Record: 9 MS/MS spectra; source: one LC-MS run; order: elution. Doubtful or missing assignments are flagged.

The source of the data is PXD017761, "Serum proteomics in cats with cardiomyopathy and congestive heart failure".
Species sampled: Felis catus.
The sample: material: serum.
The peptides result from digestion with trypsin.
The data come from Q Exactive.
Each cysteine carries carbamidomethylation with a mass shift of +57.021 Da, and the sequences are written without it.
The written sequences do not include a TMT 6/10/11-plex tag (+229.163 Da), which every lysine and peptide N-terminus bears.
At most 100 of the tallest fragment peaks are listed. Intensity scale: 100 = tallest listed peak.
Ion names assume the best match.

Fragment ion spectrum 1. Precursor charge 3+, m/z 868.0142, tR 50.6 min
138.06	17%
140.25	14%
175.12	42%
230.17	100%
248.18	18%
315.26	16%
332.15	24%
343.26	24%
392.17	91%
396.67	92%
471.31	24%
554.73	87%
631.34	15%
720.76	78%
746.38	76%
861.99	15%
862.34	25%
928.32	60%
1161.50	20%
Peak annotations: 175.12 -> y1, 392.17 -> y3, 332.15 -> y5^2+, 396.67 -> y6^2+, 554.73 -> y9^2+, 720.76 -> y12^2+, 928.32 -> y16^2+, 343.26 -> b1, 471.31 -> b2, 631.34 -> b3, 746.38 -> b4, 1161.50 -> b8, 315.26 -> a1, 861.99 -> p-NH3^3+, 230.17 -> tag ion
Peptide call: LQCN(+0.98)GENDCGDNSDERDCGR selected as M+1
Confidence in the match: highly likely, 90%

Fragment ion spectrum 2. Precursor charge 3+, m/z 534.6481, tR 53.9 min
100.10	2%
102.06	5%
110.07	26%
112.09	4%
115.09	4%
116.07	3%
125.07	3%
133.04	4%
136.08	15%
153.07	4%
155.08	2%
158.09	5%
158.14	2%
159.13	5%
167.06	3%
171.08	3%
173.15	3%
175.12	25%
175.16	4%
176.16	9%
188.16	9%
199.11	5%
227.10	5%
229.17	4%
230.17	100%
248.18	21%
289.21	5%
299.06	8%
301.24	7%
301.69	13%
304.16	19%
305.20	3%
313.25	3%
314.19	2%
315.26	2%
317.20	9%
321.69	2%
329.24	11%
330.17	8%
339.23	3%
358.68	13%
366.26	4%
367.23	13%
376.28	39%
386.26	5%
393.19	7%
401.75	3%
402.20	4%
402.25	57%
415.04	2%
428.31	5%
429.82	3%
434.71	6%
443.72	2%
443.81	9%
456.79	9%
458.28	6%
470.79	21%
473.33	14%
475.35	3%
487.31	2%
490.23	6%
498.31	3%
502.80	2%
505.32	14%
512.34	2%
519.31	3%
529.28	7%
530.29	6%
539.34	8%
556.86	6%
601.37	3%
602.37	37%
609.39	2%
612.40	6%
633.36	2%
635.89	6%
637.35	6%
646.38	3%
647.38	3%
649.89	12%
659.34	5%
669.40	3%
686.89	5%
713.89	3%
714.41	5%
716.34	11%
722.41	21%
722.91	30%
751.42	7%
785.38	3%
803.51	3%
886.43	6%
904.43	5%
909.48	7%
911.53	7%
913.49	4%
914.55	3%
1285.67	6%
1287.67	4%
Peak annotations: 175.12 -> y1, 304.16 -> y2, 490.23 -> y4, 637.35 -> y9^2+, 329.24 -> b1, 428.31 -> b2, 443.81 -> b4^2+, 556.86 -> b6^2+, 649.89 -> b8^2+, 714.41 -> b9^2+, 158.09 -> y1-NH3, 301.24 -> a1, 102.06 -> imm. E, 112.09 -> imm. R-NH3, 230.17 -> tag ion
Peptide call: VVTKPEGEER
Confidence in the match: more likely than not, 65%

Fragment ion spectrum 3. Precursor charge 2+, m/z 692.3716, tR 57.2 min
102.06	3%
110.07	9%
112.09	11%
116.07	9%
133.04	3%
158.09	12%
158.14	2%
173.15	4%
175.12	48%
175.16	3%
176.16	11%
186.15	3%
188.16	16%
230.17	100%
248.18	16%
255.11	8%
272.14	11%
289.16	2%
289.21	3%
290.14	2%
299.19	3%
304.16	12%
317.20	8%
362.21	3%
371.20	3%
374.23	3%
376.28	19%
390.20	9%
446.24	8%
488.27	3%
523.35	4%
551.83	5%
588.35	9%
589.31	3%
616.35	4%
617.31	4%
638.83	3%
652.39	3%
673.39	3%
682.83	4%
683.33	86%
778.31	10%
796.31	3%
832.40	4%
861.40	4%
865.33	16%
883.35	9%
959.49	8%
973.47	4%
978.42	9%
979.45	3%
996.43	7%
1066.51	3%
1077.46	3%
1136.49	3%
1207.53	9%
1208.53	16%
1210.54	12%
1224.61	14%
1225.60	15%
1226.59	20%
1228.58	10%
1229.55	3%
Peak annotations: 376.28 -> y1, 523.35 -> y2, 652.39 -> y3, 317.20 -> b1, 374.23 -> b2, 488.27 -> b3, 617.31 -> b4, 289.21 -> a1, 589.31 -> a4, 102.06 -> imm. E, 230.17 -> tag ion
Peptide call: SGNENEFK selected as M+1
Confidence in the match: highly likely, 85%

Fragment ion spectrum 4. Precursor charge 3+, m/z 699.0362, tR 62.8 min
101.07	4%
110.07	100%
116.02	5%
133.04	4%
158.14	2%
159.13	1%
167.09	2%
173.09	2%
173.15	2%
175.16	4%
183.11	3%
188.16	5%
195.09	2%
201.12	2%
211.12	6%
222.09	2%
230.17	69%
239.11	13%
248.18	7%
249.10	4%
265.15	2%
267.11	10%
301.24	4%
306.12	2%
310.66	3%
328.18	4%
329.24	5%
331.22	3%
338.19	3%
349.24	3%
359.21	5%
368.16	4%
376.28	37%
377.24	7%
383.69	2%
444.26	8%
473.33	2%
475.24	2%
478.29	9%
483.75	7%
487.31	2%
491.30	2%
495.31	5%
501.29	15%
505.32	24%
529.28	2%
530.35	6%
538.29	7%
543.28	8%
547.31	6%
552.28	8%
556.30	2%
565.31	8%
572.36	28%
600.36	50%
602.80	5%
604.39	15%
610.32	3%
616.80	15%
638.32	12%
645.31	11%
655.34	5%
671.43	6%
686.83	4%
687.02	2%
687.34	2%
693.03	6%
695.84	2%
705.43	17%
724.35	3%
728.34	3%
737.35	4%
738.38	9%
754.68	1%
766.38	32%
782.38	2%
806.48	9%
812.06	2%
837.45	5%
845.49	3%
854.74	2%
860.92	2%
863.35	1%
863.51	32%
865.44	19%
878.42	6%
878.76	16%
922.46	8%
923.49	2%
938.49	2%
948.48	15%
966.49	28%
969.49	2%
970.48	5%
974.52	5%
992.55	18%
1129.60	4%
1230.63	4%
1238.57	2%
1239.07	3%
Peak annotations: nothing assigned
Peptide call: not identified

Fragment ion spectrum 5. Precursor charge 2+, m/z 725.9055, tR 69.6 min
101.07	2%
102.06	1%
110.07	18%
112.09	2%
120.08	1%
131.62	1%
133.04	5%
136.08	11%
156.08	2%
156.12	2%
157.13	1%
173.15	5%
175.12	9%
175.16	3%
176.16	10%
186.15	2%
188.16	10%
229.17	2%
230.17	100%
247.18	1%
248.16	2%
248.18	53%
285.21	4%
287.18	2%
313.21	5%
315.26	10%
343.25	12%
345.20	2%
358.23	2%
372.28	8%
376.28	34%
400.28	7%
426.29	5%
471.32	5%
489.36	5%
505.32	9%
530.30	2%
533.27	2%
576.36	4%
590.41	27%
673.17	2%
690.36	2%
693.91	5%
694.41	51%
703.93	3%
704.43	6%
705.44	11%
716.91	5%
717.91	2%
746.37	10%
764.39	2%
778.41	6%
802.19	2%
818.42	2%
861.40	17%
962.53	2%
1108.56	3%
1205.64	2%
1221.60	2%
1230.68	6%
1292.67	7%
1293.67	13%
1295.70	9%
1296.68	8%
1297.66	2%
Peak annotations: 376.28 -> y1, 489.36 -> y2, 590.41 -> y3, 705.44 -> y4, 1108.56 -> y8, 343.25 -> b1, 400.28 -> b2, 471.32 -> b3, 746.37 -> b5, 861.40 -> b6, 315.26 -> a1, 372.28 -> a2, 133.04 -> imm. C(cam), 230.17 -> tag ion
Peptide call: LGACDN(+0.98)TLK
Confidence in the match: almost certain, 99%

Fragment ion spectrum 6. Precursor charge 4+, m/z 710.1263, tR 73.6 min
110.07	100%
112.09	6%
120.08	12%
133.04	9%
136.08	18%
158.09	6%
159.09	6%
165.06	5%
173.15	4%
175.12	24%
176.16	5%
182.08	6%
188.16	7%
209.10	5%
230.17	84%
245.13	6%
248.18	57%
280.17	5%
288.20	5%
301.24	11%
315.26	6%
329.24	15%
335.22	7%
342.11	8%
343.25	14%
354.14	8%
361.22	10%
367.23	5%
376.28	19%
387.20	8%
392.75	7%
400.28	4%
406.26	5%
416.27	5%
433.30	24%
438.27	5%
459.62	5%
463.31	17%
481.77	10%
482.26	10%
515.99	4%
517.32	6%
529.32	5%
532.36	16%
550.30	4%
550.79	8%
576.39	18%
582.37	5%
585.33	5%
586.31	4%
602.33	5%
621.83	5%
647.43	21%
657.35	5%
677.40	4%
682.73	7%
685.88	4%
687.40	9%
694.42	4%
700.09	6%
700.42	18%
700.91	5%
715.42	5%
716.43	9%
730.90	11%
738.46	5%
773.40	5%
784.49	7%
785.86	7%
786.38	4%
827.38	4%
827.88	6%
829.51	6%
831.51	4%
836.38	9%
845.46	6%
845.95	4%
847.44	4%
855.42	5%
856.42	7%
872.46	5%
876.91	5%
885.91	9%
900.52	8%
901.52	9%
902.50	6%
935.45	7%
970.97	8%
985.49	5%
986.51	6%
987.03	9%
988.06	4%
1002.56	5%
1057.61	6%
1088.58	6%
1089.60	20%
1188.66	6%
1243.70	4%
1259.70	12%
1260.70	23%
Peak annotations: 182.08 -> y1, 342.11 -> y2, 343.25 -> b1, 582.37 -> b7^2+, 459.62 -> b9^3+, 738.46 -> b10^2+, 831.51 -> b12^2+, 315.26 -> a1, 110.07 -> imm. H, 133.04 -> imm. C(cam), 136.08 -> imm. Y, 230.17 -> tag ion
Peptide call: LAGKPTHVNVSVVM(+15.99)SDVEGVCY selected as M+2
Confidence in the match: more likely than not, 80%

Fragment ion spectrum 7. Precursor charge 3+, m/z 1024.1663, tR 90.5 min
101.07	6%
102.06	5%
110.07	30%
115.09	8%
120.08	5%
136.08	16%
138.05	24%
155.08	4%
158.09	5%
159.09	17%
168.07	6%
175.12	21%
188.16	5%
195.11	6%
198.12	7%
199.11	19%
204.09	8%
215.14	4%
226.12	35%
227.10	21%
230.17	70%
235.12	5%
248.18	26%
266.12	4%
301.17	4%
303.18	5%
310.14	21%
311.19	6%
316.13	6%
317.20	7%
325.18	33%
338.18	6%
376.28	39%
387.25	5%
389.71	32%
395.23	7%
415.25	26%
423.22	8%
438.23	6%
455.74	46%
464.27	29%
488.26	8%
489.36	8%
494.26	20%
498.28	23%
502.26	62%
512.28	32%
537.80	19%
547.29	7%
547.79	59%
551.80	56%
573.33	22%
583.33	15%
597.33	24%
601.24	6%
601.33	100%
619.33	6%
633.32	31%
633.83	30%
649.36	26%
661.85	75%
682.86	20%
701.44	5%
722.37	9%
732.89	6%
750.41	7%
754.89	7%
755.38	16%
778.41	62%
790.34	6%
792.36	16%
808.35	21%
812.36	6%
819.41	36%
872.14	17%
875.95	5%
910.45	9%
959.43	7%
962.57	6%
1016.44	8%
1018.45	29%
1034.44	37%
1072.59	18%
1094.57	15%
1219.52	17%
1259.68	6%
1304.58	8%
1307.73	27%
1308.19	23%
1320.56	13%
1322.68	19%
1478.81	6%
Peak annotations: 175.12 -> y1, 338.18 -> y2, 808.35 -> y6, 1034.44 -> y8, 1219.52 -> y10, 1320.56 -> y11, 317.20 -> b1, 464.27 -> b2, 601.33 -> b3, 301.17 -> b3^2+, 910.45 -> b6, 455.74 -> b6^2+, 512.28 -> b7^2+, 1094.57 -> b8, 547.79 -> b8^2+, 597.33 -> b9^2+, 1322.68 -> b10, 661.85 -> b10^2+, 754.89 -> b11^2+, 819.41 -> b12^2+, 875.95 -> b13^2+, 158.09 -> y1-NH3, 790.34 -> y6-H2O, 1016.44 -> y8-H2O, 583.33 -> b3-H2O, 573.33 -> a3, 195.11 -> int(PP), 198.12 -> int(QP-CO), 199.11 -> int(PE-CO), 215.14 -> int(IT), 226.12 -> int(QP), 227.10 -> int(PE), 235.12 -> int(HP), 310.14 -> int(PPD), 316.13 -> int(EW), 423.22 -> int(PPDI), 494.26 -> int(PPDIA), 101.07 -> imm. Q, 102.06 -> imm. E, 110.07 -> imm. H, 120.08 -> imm. F, 136.08 -> imm. Y, 159.09 -> imm. W, 230.17 -> tag ion
Peptide call: SFHPPDIAVEWEITGQPEP(+15.99)ENNYR
Confidence in the match: about even, 40%
Not ruled out: SFHPPDIAVEWEITGQP(+15.99)EPENNYR [less likely, 30%]
The fragments leave the site open.

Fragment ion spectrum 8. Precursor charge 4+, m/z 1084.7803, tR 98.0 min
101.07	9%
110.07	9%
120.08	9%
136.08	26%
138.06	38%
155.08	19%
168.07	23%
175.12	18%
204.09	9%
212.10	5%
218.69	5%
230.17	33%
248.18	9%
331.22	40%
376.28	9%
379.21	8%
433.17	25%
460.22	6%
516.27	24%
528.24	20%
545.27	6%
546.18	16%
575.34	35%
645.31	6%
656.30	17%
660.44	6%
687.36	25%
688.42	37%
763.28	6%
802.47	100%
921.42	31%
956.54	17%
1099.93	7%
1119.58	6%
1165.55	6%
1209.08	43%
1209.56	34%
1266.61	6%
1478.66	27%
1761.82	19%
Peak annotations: 175.12 -> y1, 379.21 -> y3, 516.27 -> y4, 645.31 -> y5, 921.42 -> y7, 1165.55 -> y9, 1478.66 -> y12, 1761.82 -> y15, 1209.08 -> y22^2+, 331.22 -> b1, 575.34 -> b3, 688.42 -> b4, 802.47 -> b5, 956.54 -> b7, 155.08 -> int(PG), 212.10 -> int(NP), 433.17 -> int(PGYD), 528.24 -> int(PGTSGQ), 101.07 -> imm. Q, 110.07 -> imm. H, 120.08 -> imm. F, 136.08 -> imm. Y, 230.17 -> tag ion
Peptide call: TPFINPGYDTGN(+0.98)GIQLPGTSGQQPSVGQQMIFEEHGFR selected as M+1
Confidence in the match: more likely than not, 75%

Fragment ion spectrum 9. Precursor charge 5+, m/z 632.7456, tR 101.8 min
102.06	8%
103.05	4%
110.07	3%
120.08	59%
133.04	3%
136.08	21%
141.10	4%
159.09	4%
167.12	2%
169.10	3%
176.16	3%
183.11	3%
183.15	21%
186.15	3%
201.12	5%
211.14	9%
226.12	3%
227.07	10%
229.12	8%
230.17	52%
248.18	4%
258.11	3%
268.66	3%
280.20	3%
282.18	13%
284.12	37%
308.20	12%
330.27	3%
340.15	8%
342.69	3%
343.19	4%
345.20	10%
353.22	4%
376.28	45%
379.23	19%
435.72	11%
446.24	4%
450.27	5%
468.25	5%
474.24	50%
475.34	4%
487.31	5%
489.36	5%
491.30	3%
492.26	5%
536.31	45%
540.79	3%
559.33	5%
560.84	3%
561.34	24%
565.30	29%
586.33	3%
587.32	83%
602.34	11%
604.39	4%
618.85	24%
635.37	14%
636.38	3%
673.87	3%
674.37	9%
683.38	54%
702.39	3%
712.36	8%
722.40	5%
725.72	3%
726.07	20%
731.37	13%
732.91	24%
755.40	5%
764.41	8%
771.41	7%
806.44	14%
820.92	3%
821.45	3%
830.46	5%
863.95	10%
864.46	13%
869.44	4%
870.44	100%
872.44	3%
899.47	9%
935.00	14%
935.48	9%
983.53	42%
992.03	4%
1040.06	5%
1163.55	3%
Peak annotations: nothing assigned
Peptide call: no peptide assigned